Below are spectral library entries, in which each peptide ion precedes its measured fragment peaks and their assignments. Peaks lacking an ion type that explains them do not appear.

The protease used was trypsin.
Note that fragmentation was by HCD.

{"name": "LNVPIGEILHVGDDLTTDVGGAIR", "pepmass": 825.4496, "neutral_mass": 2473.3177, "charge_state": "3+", "ions": [[110.07, 24, "imm. H"], [175.12, 12, "y1"], [183.15, 18, "int. PI-CO"], [186.12, 7, "int. NV-CO"], [197.13, 4, "int. VP"], [200.14, 10, "a2"], [211.11, 15, "b2-NH3"], [211.14, 8, "int. PI"], [214.12, 5, "int. NV"], [228.13, 100, "b2"], [251.15, 4, "int. LH"], [268.17, 4, "int. PIG"], [300.16, 7, "int. IGE"], [327.20, 8, "b3"], [397.21, 13, "int. PIGE"], [473.28, 9, "y5"], [510.29, 10, "int. PIGEI"], [572.35, 24, "y6"], [623.38, 7, "int. PIGEIL"], [687.38, 7, "y7"], [763.38, 10, "y15++"], [788.43, 9, "y8"], [819.93, 4, "y16++"], [889.47, 10, "y9"], [969.50, 14, "y19++"], [1002.56, 10, "y10"], [1026.04, 8, "y20++"], [1074.57, 43, "y21++"], [1117.59, 8, "y11"], [1289.63, 39, "y13"], [1388.70, 20, "y14"], [1525.76, 19, "y15"], [1638.84, 8, "y16"]]}
Chance of being right: 99%

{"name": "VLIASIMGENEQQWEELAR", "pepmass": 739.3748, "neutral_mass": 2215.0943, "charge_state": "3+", "ions": [[101.07, 52, "imm. Q"], [102.05, 48, "imm. E"], [104.05, 43, "imm. M"], [159.09, 61, "imm. W"], [175.12, 73, "y1"], [185.17, 100, "a2"], [213.16, 93, "b2"], [246.16, 28, "y2"], [326.24, 20, "b3"], [359.24, 30, "y3"], [466.30, 19, "b5-H2O"], [488.28, 40, "y4"], [617.33, 59, "y5"], [803.41, 95, "y6"], [914.44, 22, "y7-NH3"], [931.46, 43, "y7"], [1042.49, 17, "y8-NH3"], [1059.53, 23, "y8"], [1488.68, 18, "y12"]]}
Chance of being right: 99%

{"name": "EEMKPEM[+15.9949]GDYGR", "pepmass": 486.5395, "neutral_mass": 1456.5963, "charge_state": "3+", "ions": [[102.06, 15, "a1"], [104.05, 10, "imm. M"], [136.08, 100, "imm. Y"], [158.09, 4, "y1-NH3"], [175.12, 24, "y1"], [232.14, 5, "y2"], [241.08, 6, "b2-H2O"], [259.09, 6, "b2"], [395.20, 18, "y3"], [438.70, 6, "y8-CH4SO++"], [470.70, 8, "y8++"], [567.25, 12, "y5"], [726.31, 5, "b6-H2O"], [876.39, 9, "y8-CH4SO"], [940.38, 6, "y8"]]}
Chance of being right: 99%

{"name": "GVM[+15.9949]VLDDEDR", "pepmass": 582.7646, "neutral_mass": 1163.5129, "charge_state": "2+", "ions": [[102.06, 15, "imm. E"], [104.05, 39, "imm. M"], [129.10, 100, "a2"], [157.10, 36, "b2"], [158.09, 11, "y1-NH3"], [175.12, 65, "y1"], [240.13, 9, "b3-CH4SO"], [290.15, 17, "y2"], [304.13, 53, "b3"], [419.19, 21, "y3"], [534.22, 27, "y4"], [649.24, 46, "y5"], [762.33, 87, "y6"], [861.40, 66, "y7"], [944.43, 23, "y8-CH4SO"], [1008.43, 9, "y8"]]}
Chance of being right: 99%